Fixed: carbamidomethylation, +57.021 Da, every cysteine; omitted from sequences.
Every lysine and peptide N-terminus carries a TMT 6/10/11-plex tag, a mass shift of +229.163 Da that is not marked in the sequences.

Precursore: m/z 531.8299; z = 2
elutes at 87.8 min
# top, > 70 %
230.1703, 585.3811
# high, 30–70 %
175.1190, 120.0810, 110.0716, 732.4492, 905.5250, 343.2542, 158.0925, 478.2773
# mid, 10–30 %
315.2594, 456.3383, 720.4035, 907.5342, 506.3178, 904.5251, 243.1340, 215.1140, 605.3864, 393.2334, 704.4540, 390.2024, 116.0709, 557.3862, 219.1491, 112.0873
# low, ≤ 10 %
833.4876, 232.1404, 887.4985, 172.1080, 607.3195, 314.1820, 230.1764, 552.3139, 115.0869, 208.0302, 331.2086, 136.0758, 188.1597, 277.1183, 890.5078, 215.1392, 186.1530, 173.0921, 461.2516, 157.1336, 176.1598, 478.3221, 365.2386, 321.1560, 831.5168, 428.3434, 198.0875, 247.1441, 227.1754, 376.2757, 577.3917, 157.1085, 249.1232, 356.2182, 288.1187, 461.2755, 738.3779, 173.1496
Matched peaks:
m/z 112.0873: immonium R-NH3
m/z 120.0810: immonium F
m/z 157.1085: y1-H2O
m/z 158.0925: y1-NH3
m/z 175.1190: y1
m/z 215.1140: y2-NH3
m/z 215.1392: int(LE-CO)
m/z 219.1491: int(FV-CO)
m/z 230.1703: tag ion
m/z 232.1404: y2
m/z 243.1340: int(LE)
m/z 247.1441: int(FV)
m/z 249.1232: int(EF-CO)
m/z 277.1183: int(EF)
m/z 314.1820: y3-NH3
m/z 315.2594: a1
m/z 331.2086: y3
m/z 343.2542: b1
m/z 390.2024: int(LEF)
m/z 428.3434: a2
m/z 456.3383: b2
m/z 461.2516: y4-NH3
m/z 478.2773: y4
m/z 557.3862: a3
m/z 585.3811: b3
m/z 607.3195: y5
m/z 704.4540: a4
m/z 720.4035: y6
m/z 732.4492: b4
m/z 831.5168: b5
Candidates:
  ILEFVGR | firm, 99%
Formula: C47[13C]4H84N11[15N]O12
Calculated mass: 1061.6436 Da
Intensity explained: 67%
Backbone bonds with an ion: 6 of 6
Order not fixed by the main ion series: none

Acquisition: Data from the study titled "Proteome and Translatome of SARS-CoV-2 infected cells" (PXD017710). The sample comes from Homo sapiens. Sample details: run type: fraction series; material: cells; fraction: 6. Digestion of the proteins employed trypsin. Tandem mass spectra were obtained on Q Exactive HF by means of HCD fragmentation.